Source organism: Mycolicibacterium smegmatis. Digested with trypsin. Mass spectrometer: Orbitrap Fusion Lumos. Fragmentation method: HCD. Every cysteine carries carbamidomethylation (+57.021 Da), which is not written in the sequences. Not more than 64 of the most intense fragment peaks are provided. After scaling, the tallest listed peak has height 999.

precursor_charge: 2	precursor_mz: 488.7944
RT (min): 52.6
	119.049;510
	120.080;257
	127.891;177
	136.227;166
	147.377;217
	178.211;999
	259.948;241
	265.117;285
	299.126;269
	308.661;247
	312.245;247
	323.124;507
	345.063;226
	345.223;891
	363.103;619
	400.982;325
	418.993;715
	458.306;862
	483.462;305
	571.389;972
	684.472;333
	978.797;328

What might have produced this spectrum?
* EYLLLGLR (prob. 0.99)

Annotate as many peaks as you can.
a2 at 265.117, y3 at 345.223, y4 at 458.306, y5 at 571.389, y6 at 684.472